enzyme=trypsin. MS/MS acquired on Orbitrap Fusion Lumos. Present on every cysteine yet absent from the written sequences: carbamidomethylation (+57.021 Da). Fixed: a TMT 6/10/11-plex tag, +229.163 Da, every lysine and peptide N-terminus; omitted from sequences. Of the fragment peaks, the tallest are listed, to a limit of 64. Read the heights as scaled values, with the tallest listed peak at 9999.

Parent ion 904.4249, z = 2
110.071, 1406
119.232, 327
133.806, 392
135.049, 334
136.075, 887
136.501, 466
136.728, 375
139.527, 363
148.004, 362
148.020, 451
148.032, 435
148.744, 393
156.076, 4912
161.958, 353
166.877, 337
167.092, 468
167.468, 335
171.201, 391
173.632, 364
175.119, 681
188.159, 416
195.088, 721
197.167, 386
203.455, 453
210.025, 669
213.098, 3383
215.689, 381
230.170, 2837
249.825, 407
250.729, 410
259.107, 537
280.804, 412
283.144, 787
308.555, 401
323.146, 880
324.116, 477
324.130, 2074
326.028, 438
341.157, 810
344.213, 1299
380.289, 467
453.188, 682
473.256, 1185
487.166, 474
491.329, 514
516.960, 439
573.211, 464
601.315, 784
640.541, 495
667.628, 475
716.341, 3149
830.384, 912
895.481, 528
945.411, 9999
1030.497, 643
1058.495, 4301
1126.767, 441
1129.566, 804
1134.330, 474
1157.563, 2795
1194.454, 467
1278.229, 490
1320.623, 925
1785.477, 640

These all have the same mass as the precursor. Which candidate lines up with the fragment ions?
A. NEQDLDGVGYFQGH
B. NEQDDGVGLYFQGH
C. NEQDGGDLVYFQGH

The answer is C. Tally of matched b and y ions: 9 for A, 9 for B and 12 for C.

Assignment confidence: 99%
Annotated peaks: y1 (156.076); y2 (213.098); y3 (341.157); b1 (344.213); b2 (473.256); b3 (601.315); b4 (716.341); b6 (830.384); b7 (945.411); b8 (1058.495); b9 (1157.563); b10 (1320.623); y2-H2O (195.088); y3-H2O (323.146); y3-NH3 (324.130); a8 (1030.497); a9 (1129.566); Imm-H (110.071); Imm-Y (136.075); whole tag (230.170)